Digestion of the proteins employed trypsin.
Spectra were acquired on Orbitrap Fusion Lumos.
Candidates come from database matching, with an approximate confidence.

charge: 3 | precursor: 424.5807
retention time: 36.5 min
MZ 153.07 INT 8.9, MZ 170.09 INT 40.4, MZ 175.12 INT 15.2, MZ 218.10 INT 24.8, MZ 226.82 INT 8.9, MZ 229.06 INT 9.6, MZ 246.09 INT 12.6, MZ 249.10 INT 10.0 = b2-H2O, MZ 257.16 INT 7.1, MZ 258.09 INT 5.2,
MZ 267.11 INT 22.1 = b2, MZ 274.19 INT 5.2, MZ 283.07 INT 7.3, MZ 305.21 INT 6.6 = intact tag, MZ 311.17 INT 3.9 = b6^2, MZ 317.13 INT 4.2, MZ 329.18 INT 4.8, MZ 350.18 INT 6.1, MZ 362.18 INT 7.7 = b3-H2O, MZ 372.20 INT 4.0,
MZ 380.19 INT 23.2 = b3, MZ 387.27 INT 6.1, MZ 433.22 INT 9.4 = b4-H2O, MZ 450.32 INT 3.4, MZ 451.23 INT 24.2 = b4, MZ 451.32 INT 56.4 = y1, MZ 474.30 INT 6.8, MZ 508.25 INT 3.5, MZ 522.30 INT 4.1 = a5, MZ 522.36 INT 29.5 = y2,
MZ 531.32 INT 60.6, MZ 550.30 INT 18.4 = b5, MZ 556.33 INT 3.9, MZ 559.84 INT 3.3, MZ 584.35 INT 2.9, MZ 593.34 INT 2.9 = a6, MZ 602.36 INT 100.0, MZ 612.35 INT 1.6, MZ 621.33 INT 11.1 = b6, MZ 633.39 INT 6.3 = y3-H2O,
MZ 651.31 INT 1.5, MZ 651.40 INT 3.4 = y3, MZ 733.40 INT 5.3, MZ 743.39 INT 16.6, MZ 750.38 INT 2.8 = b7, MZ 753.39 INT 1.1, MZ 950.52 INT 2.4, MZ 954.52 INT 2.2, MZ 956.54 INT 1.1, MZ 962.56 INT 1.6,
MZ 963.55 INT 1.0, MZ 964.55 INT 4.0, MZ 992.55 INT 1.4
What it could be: {"EHIAVAEAK[TMTpro]": "confident, 99%"}
Chemical formula: C50[13C]7H95N13[15N]2O17; Monoisotopic mass: 1270.7206 Da; Explained intensity: 38%; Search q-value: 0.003; Protein match: Small ribosomal subunit protein uS2 (rpsB, Q6MGY6); Position in protein: 169-177; Species: Bdellovibrio bacteriovorus; Stretches of unproven order: E1-H2